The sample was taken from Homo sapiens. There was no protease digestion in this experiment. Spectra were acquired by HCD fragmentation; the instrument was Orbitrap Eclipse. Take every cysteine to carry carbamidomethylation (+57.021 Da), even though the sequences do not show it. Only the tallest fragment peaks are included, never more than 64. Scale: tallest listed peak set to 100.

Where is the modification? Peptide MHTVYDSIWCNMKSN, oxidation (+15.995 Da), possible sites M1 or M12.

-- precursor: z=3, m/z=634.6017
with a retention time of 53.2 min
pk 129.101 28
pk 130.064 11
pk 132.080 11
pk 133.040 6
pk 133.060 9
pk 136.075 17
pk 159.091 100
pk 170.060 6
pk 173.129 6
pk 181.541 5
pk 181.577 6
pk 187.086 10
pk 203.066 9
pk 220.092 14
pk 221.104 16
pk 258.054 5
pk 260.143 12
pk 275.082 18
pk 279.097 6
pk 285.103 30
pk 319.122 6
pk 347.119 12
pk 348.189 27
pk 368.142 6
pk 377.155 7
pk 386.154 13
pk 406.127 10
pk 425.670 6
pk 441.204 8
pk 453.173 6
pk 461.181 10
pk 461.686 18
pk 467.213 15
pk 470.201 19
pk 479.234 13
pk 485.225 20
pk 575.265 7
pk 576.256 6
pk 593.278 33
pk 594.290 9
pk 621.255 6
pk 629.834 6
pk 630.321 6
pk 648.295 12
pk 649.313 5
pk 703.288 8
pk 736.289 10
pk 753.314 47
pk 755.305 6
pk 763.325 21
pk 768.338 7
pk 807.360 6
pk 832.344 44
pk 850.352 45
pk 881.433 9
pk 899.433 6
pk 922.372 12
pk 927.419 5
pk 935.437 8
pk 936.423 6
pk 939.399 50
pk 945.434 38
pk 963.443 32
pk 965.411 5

Answer: M1 (M[Oxidation]HTVYDSIWCNMKSN). Compatible with y6 at 753.314, b7 at 850.352 and y7 at 939.399: M1. Not compatible: M12.

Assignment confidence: firm
Peak assignments:
159.09 → immonium W
939.40 → y7
753.31 → y6
850.35 → b7
832.34 → b7-H2O
945.43 → b8-H2O
593.28 → y5
963.44 → b8
285.10 → b2
348.19 → y3
763.33 → b6
485.23 → b4
470.20 → y7++
461.69 → y7-NH3++
275.08 → CN internal
136.08 → immonium Y
221.10 → b2-CH4SO
467.21 → b4-H2O
220.09 → y2
386.15 → b3
479.23 → y4
260.14 → MK internal
347.12 → WC internal
648.30 → b5
922.37 → y7-NH3
461.18 → y7-H2O++
406.13 → CNM internal
736.29 → y6-NH3
203.07 → y2-NH3
133.06 → y1
935.44 → a8
703.29 → b11-H2O++
575.27 → b9++
377.16 → y6++
899.43 → b8-CH4SO
576.26 → y5-NH3
425.67 → b7++
368.14 → b3-H2O